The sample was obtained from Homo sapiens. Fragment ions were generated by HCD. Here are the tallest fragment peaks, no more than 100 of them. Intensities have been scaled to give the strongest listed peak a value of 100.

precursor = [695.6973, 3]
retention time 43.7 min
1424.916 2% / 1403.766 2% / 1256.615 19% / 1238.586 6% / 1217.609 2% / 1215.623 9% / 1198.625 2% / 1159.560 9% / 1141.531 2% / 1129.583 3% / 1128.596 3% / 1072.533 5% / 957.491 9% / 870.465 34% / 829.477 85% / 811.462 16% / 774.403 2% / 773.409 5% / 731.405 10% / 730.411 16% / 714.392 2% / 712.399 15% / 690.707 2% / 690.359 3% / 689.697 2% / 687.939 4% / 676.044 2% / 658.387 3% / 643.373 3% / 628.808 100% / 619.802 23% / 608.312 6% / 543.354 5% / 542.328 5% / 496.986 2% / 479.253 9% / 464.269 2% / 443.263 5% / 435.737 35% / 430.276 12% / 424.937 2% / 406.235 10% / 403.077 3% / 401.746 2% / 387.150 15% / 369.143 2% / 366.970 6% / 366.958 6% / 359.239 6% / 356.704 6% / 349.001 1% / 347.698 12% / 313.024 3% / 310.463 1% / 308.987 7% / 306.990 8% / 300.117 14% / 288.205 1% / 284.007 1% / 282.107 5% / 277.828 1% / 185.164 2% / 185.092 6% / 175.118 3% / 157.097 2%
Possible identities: {"KGTGVVTSVPSDSPDDIAALR": 0.99}
PTMs: none | Share of listed intensity explained: 84% | Cleavages seen: 16 of 20 | Protein: Leucine--tRNA ligase, cytoplasmic (LARS1, Q9P2J5) | Protein positions: 384-404 | Species: Homo sapiens | Observed mass: 2084.070 Da | Order taken from the database: K1-V5
Interpreted peaks:
628.81 → y12(2+)
829.48 → b9
435.74 → y8(2+)
870.47 → y8
619.80 → y12-H2O(2+)
1256.62 → y12
811.46 → b9-H2O
730.41 → b8
712.40 → b8-H2O
387.15 → internal-PSDS
300.12 → internal-PSD
430.28 → y4
406.24 → b9-H2O(2+)
1215.62 → b13
1159.56 → y11
479.25 → y9(2+)
957.49 → y9
608.31 → b13(2+)
356.70 → b8-H2O(2+)
185.09 → internal-PS
1238.59 → y12-H2O
359.24 → y3
1072.53 → y10
282.11 → internal-PSD-H2O
542.33 → b6
773.41 → y7
543.35 → y5
443.26 → b5
1128.60 → b12
658.39 → y6
175.12 → y1
643.37 → b7
689.70 → parent-H2O(3+)
157.10 → internal-GV
1141.53 → y11-H2O
288.21 → y2